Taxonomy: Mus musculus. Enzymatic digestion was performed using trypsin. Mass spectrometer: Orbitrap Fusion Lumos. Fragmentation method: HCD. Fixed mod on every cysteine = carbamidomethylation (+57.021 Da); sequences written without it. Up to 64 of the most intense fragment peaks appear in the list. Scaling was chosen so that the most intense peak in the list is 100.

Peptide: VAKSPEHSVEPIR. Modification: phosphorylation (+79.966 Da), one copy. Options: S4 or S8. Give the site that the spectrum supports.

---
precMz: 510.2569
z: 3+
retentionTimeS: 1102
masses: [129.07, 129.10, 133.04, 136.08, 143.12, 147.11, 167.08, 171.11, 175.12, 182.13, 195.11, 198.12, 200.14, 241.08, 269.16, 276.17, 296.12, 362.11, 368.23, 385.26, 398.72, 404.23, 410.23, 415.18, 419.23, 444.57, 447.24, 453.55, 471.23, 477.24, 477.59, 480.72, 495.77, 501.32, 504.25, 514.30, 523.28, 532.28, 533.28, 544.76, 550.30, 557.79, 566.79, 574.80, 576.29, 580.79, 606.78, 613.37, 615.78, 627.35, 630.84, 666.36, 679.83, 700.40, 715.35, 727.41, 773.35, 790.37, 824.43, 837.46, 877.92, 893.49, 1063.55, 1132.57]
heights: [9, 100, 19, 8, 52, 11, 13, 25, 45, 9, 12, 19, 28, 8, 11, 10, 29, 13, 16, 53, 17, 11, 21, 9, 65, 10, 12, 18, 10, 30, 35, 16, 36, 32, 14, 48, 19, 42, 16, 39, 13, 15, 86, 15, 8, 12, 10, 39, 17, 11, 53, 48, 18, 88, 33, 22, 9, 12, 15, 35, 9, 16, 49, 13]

The location is S4: VAKS(+79.97)PEHSVEPIR. With the modification on S4 there is a fit to y7++ at 419.23, y6+ at 700.40 and y9+ at 1063.55; with it on S8 there is not.

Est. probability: 0.99
Explained peaks: 700.40 y6+ | 566.79 y10-H3PO4++ | 419.23 y7++ | 385.26 y3+ | 630.84 y11-H3PO4++ | 143.12 a2+ | 1063.55 y9+ | 514.30 y4+ | 666.36 y12-H3PO4++ | 175.12 y1+ | 532.28 y9++ | 613.37 y5+ | 837.46 y7+ | 715.35 y12++ | 477.24 y12+++ | 200.14 int AK | 171.11 b2+ | 410.23 y7-H2O++ | 523.28 y9-H2O++ | 453.55 y11+++ | 679.83 y11++ | 615.78 y10++ | 368.23 b4-H3PO4+ | 504.25 prec-H2O+++ | 1132.57 y10-H3PO4+ | 606.78 y10-H2O++ | 415.18 b7++